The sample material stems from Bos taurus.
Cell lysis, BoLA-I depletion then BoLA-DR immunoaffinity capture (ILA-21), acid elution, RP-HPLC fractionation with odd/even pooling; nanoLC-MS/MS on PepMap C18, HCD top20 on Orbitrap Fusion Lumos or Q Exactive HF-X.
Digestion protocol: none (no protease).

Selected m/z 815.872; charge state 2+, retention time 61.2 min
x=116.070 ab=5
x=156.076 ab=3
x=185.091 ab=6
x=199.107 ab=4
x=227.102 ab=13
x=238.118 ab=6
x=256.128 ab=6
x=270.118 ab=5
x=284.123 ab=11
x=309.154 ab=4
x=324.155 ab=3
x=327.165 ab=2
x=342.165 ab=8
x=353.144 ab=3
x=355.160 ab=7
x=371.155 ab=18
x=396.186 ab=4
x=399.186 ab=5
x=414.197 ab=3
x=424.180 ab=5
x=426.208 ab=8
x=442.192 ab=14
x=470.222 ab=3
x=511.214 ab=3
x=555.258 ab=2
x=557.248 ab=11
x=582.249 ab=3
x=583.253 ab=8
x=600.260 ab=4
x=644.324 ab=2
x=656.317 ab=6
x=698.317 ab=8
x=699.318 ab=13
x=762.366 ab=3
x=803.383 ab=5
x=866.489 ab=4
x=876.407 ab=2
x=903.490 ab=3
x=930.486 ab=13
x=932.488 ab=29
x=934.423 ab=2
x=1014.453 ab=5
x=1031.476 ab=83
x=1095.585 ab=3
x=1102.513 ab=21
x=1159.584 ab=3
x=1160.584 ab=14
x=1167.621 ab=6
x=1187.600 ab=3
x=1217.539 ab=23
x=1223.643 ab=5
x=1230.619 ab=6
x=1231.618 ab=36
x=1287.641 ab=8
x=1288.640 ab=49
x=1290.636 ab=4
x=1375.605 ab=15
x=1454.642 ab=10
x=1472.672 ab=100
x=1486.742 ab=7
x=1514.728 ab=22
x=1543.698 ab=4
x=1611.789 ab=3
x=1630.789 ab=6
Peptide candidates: {"SAPSADAPMFVMGVNH": "secure"}
Formula: C70H107N19O22S2 | Explained intensity: 55% | Cleavages seen: 13 of 15 | Measured neutral mass: 1629.729 Da | Order not shown by the fragments: S4-A5, G13-V14
Marked peaks:
- y_1, 156.076
- internal PS, 185.091
- b_3-18, 238.118
- b_3, 256.128
- y_2, 270.118
- internal DAP, 284.123
- internal APSA, 327.165
- internal ADAP, 355.160
- internal PSAD, 371.155
- b_5-18, 396.186
- b_5, 414.197
- y_4, 426.208
- internal PSADA, 442.192
- b_6-18, 511.214
- y_5, 557.248
- b_7-18, 582.249
- b_7, 600.260
- y_6, 656.317
- y_7, 803.383
- y_8, 934.423
- y_9-17, 1014.453
- y_9, 1031.476
- y_10, 1102.513
- y_11, 1217.539
- y_13, 1375.605
- y_14-18, 1454.642
- y_14, 1472.672
- y_15, 1543.698
Further peaks fit a co-eluting peptide: TPM[Oxidation]LMRALPMAGPEP (2+), giving y_1 116.070, b_2 199.107, y_3 342.165, y_4 399.186, y_5 470.222, y_7 698.317, b_8 930.486